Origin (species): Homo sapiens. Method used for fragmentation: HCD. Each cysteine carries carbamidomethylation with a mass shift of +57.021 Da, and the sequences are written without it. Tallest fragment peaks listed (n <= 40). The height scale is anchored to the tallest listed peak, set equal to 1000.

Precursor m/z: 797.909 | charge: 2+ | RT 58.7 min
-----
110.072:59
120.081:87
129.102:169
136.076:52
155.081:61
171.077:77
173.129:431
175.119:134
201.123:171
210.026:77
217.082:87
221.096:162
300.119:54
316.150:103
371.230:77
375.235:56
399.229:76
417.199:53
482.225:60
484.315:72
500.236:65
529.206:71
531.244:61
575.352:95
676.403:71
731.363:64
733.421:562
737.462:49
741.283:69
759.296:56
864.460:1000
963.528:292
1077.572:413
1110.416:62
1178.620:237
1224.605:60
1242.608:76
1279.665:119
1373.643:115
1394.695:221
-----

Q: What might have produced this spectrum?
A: SIN(deam)TTNVMGTSLTVR
Est. probability: 99%
Other possibilities: none in contention

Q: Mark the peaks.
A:
| m/z | ion |
|---|---|
| 864.460 | y(8) |
| 733.421 | y(7) |
| 173.129 | a(2) |
| 1077.572 | y(10) |
| 963.528 | y(9) |
| 1178.620 | y(11) |
| 1394.695 | y(13) |
| 201.123 | b(2) |
| 175.119 | y(1) |
| 1279.665 | y(12) |
| 316.150 | b(3) |
| 575.352 | y(5) |
| 217.082 | int. N(deam)T |
| 676.403 | y(6) |
| 500.236 | b(5)-18 |
| 731.363 | b(7) |
| 375.235 | y(3) |
| 417.199 | b(4) |

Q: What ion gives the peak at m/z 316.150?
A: The annotation at m/z 316.150 is b(3), which stands for the first 3 residues (SIN), charge 1+.

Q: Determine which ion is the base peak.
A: The ion y(8) gives the peak at m/z 864.460; it corresponds to the last 8 residues (MGTSLTVR), charge 1+.

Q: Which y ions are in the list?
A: y1, y3, y5, y6, y7, y8, y9, y10, y11, y12 and y13.

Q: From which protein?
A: Alpha-2-macroglobulin (A2M, P01023), residues 408 to 422.